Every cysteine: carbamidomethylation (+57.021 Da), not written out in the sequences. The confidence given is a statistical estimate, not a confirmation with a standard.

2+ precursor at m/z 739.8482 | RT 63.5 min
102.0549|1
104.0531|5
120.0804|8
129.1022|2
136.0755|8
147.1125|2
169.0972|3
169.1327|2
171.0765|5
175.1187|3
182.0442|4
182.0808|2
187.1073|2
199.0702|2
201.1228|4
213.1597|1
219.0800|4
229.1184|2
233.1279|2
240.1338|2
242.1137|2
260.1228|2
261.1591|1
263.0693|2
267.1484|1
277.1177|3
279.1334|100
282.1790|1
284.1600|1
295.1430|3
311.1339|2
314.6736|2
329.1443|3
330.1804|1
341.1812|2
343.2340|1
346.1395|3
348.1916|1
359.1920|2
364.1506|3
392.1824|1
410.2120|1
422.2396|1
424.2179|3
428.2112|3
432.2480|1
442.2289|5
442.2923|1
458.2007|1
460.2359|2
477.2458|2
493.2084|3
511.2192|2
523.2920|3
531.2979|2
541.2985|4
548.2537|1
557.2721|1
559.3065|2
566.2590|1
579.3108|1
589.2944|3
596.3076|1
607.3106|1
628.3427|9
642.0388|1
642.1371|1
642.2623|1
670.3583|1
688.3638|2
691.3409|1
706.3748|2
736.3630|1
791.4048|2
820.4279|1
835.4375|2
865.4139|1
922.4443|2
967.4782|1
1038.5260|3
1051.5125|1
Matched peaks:
* 182.0808 = y1
* 279.1334 = y2
* 187.1073 = b2
* 359.1920 = b4
* 559.3065 = b6
* 706.3748 = b7
* 169.0972 = b2-H2O
* 240.1338 = b3-H2O
* 341.1812 = b4-H2O
* 428.2112 = b5-H2O
* 541.2985 = b6-H2O
* 688.3638 = b7-H2O
* 835.4375 = b8-H2O
* 1051.5125 = b10-H2O
* 201.1228 = int. SI
* 219.0800 = int. SM
* 242.1137 = int. SAT-H2O
* 260.1228 = int. SAT
* 261.1591 = int. IF
* 267.1484 = int. FF-CO
* 277.1177 = int. FE
* 295.1430 = int. FF
* 330.1804 = int. SIF-H2O
* 346.1395 = int. FES-H2O
* 348.1916 = int. SIF
* 364.1506 = int. FES
* 511.2192 = int. FFES
* 102.0549 = immonium E
* 104.0531 = immonium M
* 120.0804 = immonium F
* 136.0755 = immonium Y
Best candidate: VSATSIFFESMPY
P(correct): 0.99
Chemical formula: C69H99N13O21S
Theoretical neutral mass: 1477.6799 Da
Error: +1.3 ppm
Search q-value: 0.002
Neutral mass: 1477.682 Da

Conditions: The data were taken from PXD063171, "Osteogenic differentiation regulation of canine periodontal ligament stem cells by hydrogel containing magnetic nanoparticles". Species: Canis lupus lupus. Conditions of this sample: material: periodontal ligament stem cells. Proteins were cut into peptides with trypsin. The mass spectrometer was Q Exactive.